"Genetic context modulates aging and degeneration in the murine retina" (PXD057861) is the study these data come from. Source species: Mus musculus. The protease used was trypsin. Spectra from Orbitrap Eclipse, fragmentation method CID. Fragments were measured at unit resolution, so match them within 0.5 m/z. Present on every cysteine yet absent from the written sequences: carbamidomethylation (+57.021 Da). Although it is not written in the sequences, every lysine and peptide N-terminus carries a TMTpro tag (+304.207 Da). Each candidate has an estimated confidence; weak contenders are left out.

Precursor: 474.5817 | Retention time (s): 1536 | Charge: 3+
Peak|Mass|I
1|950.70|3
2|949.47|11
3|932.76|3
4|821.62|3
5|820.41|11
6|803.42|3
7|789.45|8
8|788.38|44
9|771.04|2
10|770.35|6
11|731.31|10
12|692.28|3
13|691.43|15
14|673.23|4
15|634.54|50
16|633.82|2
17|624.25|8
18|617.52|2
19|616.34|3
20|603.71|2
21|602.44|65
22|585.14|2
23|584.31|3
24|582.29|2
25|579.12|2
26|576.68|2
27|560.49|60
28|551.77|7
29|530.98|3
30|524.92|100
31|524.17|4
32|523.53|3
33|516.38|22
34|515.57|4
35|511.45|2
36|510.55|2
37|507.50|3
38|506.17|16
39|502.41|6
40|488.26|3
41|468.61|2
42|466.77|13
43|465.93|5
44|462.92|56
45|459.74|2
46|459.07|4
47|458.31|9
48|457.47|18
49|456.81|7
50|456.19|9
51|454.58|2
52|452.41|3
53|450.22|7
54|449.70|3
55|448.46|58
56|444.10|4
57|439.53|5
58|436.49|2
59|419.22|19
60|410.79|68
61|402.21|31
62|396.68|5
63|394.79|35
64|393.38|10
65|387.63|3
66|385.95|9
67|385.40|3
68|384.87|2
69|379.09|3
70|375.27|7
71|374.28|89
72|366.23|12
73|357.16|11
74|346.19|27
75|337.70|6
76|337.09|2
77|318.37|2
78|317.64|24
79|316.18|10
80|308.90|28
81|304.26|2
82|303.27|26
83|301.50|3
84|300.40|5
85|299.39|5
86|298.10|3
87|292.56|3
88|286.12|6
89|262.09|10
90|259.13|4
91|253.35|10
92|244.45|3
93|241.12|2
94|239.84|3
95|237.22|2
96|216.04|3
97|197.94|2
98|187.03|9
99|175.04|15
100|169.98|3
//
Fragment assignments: 175.04 y_1; 303.27 y_2; 357.16 y_3-NH3 or y_6-H2O++; 366.23 y_6++; 374.28 y_3; 375.27 y_3 iso1; 385.95 y_7-H2O++; 394.79 y_7++; 410.79 b_5++; 419.22 b_1; 456.19 y_4-NH3; 506.17 b_2; 524.92 b_7++; 560.49 b_8++; 602.44 y_5; 624.25 b_9++; 634.54 b_3; 691.43 b_4; 692.28 b_4 iso1; 731.31 y_6; 788.38 y_7; 789.45 y_7 iso1; 820.41 b_5; 949.47 b_6
Best hit: NSQGEEVAQR - confident
Mods: only the fixed ones; Molecular formula: C51[13C]7H97N17[15N]2O22; Calculated mass: 1420.7231 Da; Mass error: +0.1 ppm; Share of listed intensity explained: 57%; Cleavages seen: 9 of 9; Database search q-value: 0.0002; Taxon: Mus musculus; Order not shown by the fragments: none